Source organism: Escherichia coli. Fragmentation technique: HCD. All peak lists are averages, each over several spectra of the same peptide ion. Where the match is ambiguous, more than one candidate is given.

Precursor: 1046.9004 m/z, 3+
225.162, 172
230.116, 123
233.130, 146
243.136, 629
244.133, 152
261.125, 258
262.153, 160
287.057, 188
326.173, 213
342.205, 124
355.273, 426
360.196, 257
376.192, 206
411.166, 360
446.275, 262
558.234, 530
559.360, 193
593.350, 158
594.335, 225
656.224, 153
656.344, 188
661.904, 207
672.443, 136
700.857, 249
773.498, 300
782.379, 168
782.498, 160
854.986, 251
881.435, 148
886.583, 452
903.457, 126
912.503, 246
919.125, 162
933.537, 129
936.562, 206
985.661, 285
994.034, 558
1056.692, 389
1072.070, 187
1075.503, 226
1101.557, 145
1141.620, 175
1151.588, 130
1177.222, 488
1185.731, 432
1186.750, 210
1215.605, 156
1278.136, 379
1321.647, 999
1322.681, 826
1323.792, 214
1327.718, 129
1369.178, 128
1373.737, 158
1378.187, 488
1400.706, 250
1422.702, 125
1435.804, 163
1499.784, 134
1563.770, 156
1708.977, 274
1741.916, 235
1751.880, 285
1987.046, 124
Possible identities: {"KIGVILSGC[+125.0477]GVYDGSEIHEAVLTLLAISR": "confident"}
PTMs: N-ethylmaleimide on C9
Elemental formula: C140H232N36O43S
Calculated monoisotopic mass: 3137.6795 Da
Explained intensity: 30%
Source protein: Glyoxalase ElbB (elbB, P0ABU5)
Location: 3-31
Organism: Escherichia coli
Residues the ladder does not order: K1-C9, G10-V11, G14-I17, A26-I27, S28-R29
Peak labels:
994.03  y18 2+
886.58  y8
1185.73  y11
1056.69  y10
773.50  y7
985.66  y9
1708.98  y16
446.28  y4
854.99  y16 2+
912.50  y17 2+
1186.75  y11 isotope
661.90  y12 2+
559.36  y5
1072.07  y20 2+
225.16  b2-NH3
262.15  y2
1373.74  b26-H2O 2+
672.44  y6
1987.05  y18